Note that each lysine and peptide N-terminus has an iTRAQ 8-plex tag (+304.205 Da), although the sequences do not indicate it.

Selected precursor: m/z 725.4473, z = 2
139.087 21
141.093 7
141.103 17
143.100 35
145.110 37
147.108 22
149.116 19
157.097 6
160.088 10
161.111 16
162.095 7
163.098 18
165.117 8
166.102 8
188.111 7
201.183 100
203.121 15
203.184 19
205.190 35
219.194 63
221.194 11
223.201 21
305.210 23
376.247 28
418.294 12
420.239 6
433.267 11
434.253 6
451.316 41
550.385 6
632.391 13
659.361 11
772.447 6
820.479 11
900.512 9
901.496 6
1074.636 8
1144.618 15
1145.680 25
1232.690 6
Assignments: tag ion at 305.210, b1 at 376.247, b2 at 433.267, y1 at 451.316, y2 at 550.385, b4 at 659.361, b5 at 772.447, b6 at 900.512, y7 at 1074.636
Candidate: AGPELQVK
How sure: 99%
Modified residues: only the fixed ones
Elemental formula: C51[13C]14H112N16[15N]2O18
Precursor mass error: -0.8 ppm
Backbone bonds with an ion: 6 of 7
Organism: Acanthochromis polyacanthus
Observed mass: 1448.880 Da

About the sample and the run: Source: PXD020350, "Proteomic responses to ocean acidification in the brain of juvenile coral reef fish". Origin (species): Acanthochromis polyacanthus. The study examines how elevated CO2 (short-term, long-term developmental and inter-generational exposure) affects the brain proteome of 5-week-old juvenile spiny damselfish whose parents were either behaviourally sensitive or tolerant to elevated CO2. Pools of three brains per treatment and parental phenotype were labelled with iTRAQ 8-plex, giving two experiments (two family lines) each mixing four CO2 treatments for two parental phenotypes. Sample details: material: whole brain; time: juvenile, 5 weeks old; extract: protein, tryptic peptides, SCX fractionated; mixed channels: control and elevated CO2 (short-term, long-term, inter-generational) for sensitive and tolerant parental phenotypes. Proteolytic enzyme: trypsin. Instrument of acquisition: Q Exactive HF.